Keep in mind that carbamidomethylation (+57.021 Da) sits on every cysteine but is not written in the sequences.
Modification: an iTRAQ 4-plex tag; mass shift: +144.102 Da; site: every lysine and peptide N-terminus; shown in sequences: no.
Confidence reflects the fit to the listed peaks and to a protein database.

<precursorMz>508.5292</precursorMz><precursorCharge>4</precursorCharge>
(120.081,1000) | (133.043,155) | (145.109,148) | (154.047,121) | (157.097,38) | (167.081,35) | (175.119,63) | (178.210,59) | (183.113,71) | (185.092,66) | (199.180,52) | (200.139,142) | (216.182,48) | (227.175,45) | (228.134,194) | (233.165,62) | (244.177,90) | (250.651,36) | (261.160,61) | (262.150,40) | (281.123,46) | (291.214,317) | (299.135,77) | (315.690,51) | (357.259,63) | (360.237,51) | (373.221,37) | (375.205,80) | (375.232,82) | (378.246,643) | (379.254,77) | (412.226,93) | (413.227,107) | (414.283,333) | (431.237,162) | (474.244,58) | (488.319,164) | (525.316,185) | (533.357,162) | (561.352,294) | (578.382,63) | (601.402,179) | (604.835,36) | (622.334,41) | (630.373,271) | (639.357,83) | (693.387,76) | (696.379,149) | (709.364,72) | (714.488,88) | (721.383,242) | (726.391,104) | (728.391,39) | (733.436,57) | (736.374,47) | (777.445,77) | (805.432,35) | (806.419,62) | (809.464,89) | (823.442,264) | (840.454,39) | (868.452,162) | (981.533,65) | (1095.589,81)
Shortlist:
* VLGFCFLNLPSNFSK (prob. 99%)
PTMs: only the fixed ones; Intensity explained: 71%; Cleavages seen: 14 of 14; Protein: Sodium/potassium-transporting ATPase subunit alpha-4 (Atp1a4, Q9WV27); Observed mass: 2030.088 Da; Order not shown by the fragments: none
Interpreted peaks: 120.08: imm(F), 133.04: imm(C(cam)), 145.11: intact tag, 157.10: int. PS-CO, 167.08: int. PS-H2O, 185.09: int. PS, 200.14: int. LN-CO, 216.18: a1, 228.13: int. LN, 233.17: int. FL-CO, 244.18: b1, 261.16: int. FL, 281.12: int. PSN-H2O, 291.21: y1, 299.14: int. PSN, 357.26: b2, 360.24: y2-H2O, 375.21: int. FLN, 378.25: y2, 412.23: y6++, 414.28: b3, 525.32: y3, 533.36: a4, 561.35: b4, 622.33: y4-NH3, 639.36: y4, 693.39: a5, 709.36: y5-NH3, 721.38: b5, 726.39: y5, 805.43: y6-H2O, 806.42: y6-NH3, 823.44: y6, 840.45: a6, 868.45: b6, 981.53: b7, 1095.59: b8

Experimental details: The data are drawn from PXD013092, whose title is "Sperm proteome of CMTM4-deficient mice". The sample derives from Mus musculus. Experimental condition: material: sperm; itraq mix: Cmtm4 knockout and wild type. Proteolytic enzyme: trypsin. Mass spectrometer used: Q Exactive.